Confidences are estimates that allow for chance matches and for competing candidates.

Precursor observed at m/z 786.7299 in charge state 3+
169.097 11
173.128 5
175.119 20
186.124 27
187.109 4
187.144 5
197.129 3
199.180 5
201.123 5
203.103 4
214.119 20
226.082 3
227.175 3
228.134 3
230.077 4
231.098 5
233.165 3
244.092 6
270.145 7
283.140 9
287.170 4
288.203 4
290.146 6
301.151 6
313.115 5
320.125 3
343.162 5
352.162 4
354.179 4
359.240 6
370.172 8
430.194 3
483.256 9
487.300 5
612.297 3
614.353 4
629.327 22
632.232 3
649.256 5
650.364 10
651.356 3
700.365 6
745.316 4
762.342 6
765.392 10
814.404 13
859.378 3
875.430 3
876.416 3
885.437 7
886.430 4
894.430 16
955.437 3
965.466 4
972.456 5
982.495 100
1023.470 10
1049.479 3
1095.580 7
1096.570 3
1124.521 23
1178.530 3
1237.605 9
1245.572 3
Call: NVSSILGFDSNQLPANAPIEDR selected as M+1
Confidence in the match: 90%
Elemental formula: C101H161N29O36
Theoretical neutral mass: 2356.1659 Da
Explained intensity: 60%
Cleavages seen: 11 of 21
Protein match: [Pyruvate dehydrogenase [acetyl-transferring]]-phosphatase 1, mitochondrial (PDP1, Q9P0J1)
Organism: Homo sapiens
Order not shown by the fragments: N1-V2, S4-L6, G7-Q12, P18-E20
Labelled peaks: 175.119 is y1, 290.146 is y2, 629.327 is y5, 700.365 is y6, 814.404 is y7, 885.437 is y8, 982.495 is y9, 1095.580 is y10, 214.119 is b2, 301.151 is b3, 614.353 is b6, 612.297 is y5-NH3, 965.466 is y9-NH3, 283.140 is b3-H2O, 370.172 is b4-H2O, 483.256 is b5-H2O, 1245.572 is b12-NH3, 186.124 is a2, 169.097 is internal PA, 173.128 is internal SI-CO, 187.109 is internal VS, 199.180 is internal IL-CO, 201.123 is internal SI, 227.175 is internal IL, 320.125 is internal GFD, 354.179 is internal PANA

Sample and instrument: Species: Homo sapiens. Recorded for this sample: material: cell line; strain: OVKATE. enzyme=trypsin. Fragmentation by HCD.